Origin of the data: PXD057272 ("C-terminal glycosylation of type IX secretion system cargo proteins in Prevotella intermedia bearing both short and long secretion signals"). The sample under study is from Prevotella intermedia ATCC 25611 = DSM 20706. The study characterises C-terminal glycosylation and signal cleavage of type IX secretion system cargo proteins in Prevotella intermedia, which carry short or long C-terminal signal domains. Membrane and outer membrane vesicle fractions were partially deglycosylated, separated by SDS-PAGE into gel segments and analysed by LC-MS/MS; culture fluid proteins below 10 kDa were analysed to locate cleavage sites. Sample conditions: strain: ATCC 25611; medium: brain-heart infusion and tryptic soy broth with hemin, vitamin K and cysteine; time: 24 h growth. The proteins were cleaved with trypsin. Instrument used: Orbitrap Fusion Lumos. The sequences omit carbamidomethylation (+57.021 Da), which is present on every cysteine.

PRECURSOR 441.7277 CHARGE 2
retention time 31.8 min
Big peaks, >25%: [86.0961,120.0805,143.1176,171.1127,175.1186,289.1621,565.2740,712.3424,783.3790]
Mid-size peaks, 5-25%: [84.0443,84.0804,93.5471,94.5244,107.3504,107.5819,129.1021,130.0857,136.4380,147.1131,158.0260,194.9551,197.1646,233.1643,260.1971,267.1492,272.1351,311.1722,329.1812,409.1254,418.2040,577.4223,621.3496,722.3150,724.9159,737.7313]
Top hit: VAFFENR
Reliability: 0.99
Competing matches: none
Molecular formula: C41H59N11O11 | Share of listed intensity explained: 61%
Peak annotations: 175.1186: y1 | 289.1621: y2 | 418.2040: y3 | 565.2740: y4 | 712.3424: y5 | 783.3790: y6 | 171.1127: b2 | 272.1351: y2-NH3 | 143.1176: a2 | 84.0443: immonium E-H2O | 120.0805: immonium F